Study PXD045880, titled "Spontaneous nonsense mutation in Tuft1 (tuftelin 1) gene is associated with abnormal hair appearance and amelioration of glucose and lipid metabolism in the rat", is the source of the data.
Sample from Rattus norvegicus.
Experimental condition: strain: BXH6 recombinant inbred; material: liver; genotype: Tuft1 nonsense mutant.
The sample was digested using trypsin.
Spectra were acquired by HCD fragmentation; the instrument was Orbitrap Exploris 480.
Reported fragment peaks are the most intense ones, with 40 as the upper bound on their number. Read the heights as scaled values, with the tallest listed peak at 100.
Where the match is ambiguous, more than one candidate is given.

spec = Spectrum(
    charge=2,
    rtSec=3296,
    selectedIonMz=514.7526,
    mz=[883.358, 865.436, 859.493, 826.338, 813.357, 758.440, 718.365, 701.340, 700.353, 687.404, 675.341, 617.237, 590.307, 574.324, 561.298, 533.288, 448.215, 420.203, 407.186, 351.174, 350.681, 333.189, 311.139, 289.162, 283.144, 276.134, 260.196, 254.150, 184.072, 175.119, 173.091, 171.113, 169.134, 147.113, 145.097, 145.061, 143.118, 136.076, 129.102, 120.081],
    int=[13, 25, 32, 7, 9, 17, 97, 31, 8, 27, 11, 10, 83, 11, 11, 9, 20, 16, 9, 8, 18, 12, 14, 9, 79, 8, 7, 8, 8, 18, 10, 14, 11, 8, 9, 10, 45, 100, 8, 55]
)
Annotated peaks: Imm-F = 120.081, Imm-Y = 136.076, int GL-CO = 143.118, int GL = 171.113, y1 = 175.119, int FQ = 276.134, a2 = 283.144, y2 = 289.162, b2 = 311.139, y6-NH3(2+) = 351.174, y3 = 420.203, y4 = 533.288, y5 = 590.307, y6-NH3 = 701.340, y6 = 718.365, y7 = 865.436
Assignment: YFQGLMNR (very strong, 99%)
Mods: none
Elemental formula: C46H69N13O12S
Bonds covered: 7 of 7
Observed mass: 1027.491 Da